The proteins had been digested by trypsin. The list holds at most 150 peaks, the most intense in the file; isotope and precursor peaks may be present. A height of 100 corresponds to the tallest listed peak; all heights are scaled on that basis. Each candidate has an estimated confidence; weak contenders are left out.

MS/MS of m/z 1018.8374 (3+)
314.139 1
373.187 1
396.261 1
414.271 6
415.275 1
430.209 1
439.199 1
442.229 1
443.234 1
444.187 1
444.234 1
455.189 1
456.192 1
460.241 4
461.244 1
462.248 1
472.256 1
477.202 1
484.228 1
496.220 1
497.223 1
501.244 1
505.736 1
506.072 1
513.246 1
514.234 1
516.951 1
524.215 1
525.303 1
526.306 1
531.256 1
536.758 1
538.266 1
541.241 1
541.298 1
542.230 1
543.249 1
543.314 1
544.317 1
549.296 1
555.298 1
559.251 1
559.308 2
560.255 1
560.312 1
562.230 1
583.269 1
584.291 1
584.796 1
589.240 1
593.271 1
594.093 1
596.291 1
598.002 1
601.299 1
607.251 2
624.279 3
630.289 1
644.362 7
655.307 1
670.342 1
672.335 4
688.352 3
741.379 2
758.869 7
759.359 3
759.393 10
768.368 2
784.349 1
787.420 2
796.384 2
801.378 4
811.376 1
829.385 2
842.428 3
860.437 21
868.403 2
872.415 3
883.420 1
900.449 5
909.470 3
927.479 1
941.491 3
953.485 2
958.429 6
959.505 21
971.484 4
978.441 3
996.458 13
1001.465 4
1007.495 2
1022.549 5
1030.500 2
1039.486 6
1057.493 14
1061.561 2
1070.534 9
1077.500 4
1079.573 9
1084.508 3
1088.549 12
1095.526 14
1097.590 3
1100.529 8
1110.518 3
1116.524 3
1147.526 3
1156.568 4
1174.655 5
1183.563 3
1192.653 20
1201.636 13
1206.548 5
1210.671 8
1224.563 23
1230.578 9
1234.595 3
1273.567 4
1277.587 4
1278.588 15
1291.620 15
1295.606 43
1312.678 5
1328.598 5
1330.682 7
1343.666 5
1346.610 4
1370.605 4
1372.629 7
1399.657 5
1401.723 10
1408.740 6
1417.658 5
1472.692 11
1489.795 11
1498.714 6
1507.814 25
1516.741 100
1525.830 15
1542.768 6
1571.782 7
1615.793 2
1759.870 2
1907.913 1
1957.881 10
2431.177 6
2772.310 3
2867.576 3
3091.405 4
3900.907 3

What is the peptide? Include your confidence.
FYQGQPFQVEAPNFAELEVTDTEPGIK (0.99)

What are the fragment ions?
| m/z | ion |
|---|---|
| 373.187 | QPF internal |
| 396.261 | y4-H2O |
| 414.271 | y4 |
| 415.275 | y4 isotope |
| 430.209 | GQPF internal |
| 439.199 | b3 |
| 472.256 | PFQV internal |
| 496.220 | b4 |
| 497.223 | b4 isotope |
| 501.244 | QPFQ internal |
| 525.303 | y5-H2O |
| 526.306 | y5-H2O isotope |
| 543.314 | y5 |
| 544.317 | y5 isotope |
| 559.251 | PNFAE internal |
| 560.255 | PNFAE internal isotope |
| 601.299 | PFQVE internal |
| 607.251 | b5-NH3 |
| 624.279 | b5 |
| 644.362 | y6 |
| 672.335 | PFQVEA internal |
| 741.379 | y7-H2O |
| 759.393 | y7 |
| 842.428 | y8-H2O |
| 860.437 | y8 |
| 868.403 | b7 |
| 941.491 | y9-H2O |
| 959.505 | y9 |
| 971.484 | y18-H2O++ |
| 978.441 | b8-H2O |
| 996.458 | b8 |
| 1070.534 | y10-H2O |
| 1088.549 | y10 |
| 1095.526 | b9 |
| 1201.636 | y11 |
| 1206.548 | b10-H2O |
| 1224.563 | b10 |
| 1277.587 | b11-H2O |
| 1278.588 | b11-NH3 |
| 1295.606 | b11 |
| 1330.682 | y12 |
| 1401.723 | y13 |
| 1759.870 | y16 |